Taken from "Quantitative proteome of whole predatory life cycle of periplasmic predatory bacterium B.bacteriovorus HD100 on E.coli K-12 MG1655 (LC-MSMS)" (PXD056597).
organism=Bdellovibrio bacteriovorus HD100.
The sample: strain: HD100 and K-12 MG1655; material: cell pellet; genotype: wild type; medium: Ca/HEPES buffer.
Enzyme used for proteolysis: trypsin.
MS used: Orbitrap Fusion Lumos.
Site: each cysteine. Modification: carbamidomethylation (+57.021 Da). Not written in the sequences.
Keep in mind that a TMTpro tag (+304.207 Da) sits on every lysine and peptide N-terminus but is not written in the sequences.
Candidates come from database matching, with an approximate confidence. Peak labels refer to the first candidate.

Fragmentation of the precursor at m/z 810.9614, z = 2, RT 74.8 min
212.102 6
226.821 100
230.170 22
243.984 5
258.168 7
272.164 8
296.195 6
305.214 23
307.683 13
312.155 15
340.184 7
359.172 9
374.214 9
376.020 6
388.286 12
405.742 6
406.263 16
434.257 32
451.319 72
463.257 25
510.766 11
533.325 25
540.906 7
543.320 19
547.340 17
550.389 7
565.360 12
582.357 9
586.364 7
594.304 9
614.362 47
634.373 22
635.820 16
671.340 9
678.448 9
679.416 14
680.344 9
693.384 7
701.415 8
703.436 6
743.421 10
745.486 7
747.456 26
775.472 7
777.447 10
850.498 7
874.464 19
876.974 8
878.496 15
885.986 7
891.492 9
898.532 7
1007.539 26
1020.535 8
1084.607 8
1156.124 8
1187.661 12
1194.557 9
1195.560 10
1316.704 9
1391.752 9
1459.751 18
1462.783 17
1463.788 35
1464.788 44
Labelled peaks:
451.319: y1+
743.421: y3+
874.464: y4+
1187.661: y7+
434.257: b1+
547.340: b2+
634.373: b3+
747.456: b4+
878.496: b5+
1007.539: b6+
406.263: a1+
850.498: a5+
305.214: tag ion
Matches: {"ELSLMEYK": "near certain, 99%"}
Mods: only the fixed ones
Elemental formula: C61[13C]14H123N11[15N]4O21S
Error: -0.4 ppm
Backbone bonds with an ion: 7 of 7
Organism: Bdellovibrio bacteriovorus
Measured neutral mass: 1619.908 Da